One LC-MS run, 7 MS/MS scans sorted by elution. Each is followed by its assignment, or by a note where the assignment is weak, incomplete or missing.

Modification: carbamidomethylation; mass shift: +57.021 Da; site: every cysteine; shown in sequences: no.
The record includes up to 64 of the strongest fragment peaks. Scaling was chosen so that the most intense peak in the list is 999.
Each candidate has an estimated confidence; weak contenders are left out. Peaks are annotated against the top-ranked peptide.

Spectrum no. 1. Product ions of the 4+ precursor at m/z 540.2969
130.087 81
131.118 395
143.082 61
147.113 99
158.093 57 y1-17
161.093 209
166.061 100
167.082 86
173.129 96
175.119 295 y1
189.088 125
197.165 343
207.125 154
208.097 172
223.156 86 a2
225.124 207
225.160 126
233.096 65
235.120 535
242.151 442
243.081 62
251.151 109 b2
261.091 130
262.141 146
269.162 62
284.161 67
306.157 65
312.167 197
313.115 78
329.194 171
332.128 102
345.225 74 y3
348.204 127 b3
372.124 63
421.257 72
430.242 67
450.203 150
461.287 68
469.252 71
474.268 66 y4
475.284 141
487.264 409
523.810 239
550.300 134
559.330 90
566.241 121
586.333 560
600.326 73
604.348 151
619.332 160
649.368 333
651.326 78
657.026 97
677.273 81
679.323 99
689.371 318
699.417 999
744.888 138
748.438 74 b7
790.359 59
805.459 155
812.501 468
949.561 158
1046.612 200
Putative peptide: IHPTSVISGYRLACKEAVR picked at isotope +1
Match probability: 0.70

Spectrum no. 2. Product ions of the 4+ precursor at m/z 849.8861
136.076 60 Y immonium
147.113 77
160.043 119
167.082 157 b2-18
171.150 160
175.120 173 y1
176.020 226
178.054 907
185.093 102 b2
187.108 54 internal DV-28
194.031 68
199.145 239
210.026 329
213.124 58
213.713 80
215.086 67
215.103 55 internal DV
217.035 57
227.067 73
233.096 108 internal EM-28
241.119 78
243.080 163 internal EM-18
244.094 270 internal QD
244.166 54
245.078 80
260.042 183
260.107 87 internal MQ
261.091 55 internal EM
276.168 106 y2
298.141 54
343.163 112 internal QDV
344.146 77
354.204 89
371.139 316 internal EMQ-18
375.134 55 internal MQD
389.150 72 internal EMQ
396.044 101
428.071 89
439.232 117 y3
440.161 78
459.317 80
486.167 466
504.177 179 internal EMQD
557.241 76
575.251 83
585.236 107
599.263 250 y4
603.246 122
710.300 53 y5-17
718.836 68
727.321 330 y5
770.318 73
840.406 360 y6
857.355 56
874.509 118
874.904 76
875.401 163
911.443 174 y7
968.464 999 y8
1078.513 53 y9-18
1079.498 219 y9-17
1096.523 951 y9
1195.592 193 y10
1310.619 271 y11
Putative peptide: SPTFADAYSNMGNTLKEMQDVQGALQCYTR
Match probability: 0.90
Bonds covered: 12 of 29
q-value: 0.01
Organism: Homo sapiens

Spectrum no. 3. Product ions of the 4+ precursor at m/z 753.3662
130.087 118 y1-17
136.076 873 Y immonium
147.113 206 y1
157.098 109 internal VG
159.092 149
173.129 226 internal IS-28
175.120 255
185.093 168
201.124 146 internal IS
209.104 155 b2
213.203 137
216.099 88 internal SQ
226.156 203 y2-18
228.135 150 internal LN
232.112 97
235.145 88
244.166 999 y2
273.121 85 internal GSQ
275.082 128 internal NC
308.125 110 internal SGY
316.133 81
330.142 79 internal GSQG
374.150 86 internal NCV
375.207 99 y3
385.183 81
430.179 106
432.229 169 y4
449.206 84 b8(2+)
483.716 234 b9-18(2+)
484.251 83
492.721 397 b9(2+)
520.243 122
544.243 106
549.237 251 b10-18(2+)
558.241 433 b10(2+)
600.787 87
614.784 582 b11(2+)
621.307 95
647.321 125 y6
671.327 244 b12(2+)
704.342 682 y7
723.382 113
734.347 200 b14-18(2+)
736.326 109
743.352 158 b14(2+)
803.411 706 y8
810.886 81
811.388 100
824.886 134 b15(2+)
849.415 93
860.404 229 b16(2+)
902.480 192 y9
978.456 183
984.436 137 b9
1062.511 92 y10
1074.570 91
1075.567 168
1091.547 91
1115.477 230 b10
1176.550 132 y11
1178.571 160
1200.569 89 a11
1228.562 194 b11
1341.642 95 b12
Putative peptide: AHGRSQMESMLISGYALNCVVGSQGMPK picked at isotope +2
Match probability: 0.99
Bonds covered: 19 of 27
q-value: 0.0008
Organism: Homo sapiens

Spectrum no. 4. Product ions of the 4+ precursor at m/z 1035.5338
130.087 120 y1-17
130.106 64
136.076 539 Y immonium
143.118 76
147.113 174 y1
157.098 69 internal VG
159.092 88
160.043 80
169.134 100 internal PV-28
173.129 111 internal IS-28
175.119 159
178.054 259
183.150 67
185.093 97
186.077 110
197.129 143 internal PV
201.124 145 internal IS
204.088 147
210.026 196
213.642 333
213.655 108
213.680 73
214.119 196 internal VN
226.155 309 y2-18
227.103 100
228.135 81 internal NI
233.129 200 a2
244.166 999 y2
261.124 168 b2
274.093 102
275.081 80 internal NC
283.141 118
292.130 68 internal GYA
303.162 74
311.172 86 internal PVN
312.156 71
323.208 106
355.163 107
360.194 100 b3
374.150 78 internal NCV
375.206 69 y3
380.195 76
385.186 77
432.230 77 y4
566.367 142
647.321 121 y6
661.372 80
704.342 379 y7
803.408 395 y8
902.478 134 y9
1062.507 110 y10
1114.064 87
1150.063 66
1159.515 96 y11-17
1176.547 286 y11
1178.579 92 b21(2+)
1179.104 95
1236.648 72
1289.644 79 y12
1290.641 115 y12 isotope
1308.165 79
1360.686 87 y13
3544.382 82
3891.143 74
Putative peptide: YPVNSVNILKAHGRSQMESMLISGYALNCVVGSQGMPK picked at isotope +3
Match probability: 0.40
Other candidates: YPVNSVN(+0.98)ILKAHGRSQMESMLISGYALNCVVGSQGMPK picked at isotope +2, 0.25; YPVN(+0.98)SVNILKAHGRSQMESMLISGYALNCVVGSQGMPK picked at isotope +2, 0.20; YPVNSVNILKAHGRSQ(+0.98)MESMLISGYALNCVVGSQGMPK picked at isotope +2, 0.05
Organism: Homo sapiens

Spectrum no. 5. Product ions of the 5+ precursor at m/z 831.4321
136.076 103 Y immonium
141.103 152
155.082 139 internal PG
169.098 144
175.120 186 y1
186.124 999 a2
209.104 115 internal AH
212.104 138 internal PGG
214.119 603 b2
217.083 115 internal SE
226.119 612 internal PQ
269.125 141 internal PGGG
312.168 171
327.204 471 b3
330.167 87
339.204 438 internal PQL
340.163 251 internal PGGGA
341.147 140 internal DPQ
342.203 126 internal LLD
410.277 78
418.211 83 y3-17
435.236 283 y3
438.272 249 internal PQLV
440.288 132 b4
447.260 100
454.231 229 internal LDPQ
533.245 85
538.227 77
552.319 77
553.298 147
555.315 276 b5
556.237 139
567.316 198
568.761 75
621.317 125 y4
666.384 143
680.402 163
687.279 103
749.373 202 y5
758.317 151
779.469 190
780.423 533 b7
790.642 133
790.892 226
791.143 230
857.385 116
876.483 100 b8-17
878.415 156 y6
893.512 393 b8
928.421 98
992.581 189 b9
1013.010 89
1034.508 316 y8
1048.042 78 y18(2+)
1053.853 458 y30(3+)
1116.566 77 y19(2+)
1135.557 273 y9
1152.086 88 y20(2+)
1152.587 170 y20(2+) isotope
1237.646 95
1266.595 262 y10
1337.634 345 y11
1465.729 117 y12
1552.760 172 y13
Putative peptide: NVLLDPQLVPGGGASEMAVAHALTEKSKAMTGVEQWPYR picked at isotope +2
Match probability: 0.99
Bonds covered: 21 of 38
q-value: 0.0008
Organism: Homo sapiens

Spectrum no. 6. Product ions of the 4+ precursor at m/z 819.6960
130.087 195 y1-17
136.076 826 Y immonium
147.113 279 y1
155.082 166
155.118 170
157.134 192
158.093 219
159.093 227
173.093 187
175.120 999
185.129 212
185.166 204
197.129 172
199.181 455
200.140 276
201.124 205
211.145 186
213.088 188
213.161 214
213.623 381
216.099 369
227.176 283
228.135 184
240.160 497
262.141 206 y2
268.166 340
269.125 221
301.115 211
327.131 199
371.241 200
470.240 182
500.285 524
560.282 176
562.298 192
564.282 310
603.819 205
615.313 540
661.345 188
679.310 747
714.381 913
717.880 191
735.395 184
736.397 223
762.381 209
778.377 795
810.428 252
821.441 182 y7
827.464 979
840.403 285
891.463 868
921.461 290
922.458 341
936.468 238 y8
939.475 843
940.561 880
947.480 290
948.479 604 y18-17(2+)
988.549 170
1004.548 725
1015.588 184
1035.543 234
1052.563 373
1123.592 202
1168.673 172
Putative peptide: GSGNLEAIHIIKKLGGSLADSYLDEGFLLDK picked at isotope +2
Match probability: 0.50
Other candidates: GSGN(+0.98)LEAIHIIKKLGGSLADSYLDEGFLLDK picked at isotope +1, 0.05

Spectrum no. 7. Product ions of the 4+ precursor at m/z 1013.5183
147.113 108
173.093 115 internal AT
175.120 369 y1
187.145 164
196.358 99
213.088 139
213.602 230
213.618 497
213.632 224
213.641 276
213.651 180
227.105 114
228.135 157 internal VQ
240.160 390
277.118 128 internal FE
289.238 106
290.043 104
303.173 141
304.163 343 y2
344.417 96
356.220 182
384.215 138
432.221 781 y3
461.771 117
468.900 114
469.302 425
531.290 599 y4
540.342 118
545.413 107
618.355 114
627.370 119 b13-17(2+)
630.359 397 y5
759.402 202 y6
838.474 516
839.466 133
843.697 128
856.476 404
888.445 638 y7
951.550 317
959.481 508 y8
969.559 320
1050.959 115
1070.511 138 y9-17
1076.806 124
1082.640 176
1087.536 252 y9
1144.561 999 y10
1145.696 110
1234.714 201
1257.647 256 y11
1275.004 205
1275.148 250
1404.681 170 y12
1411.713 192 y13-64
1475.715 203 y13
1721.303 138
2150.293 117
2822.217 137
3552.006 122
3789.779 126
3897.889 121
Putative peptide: RIAKASGATILSTLAN(+0.98)LEGEETFEAAM(+15.99)LGQAEEVVQER picked at isotope +1
Match probability: 0.65
Other candidates: RIAKASGATILSTLANLEGEETFEAAM(+15.99)LGQAEEVVQER picked at isotope +2, 0.25
Organism: Homo sapiens

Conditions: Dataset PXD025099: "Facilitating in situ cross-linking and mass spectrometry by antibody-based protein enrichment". Biological source: Homo sapiens. The sample: material: cells; treatment: in situ cross-linking with DSS; extract: anti-CCT antibody immunoprecipitation. The enzyme used for digestion was trypsin. The fragmentation method was HCD, and the measurements were made on Q Exactive HF.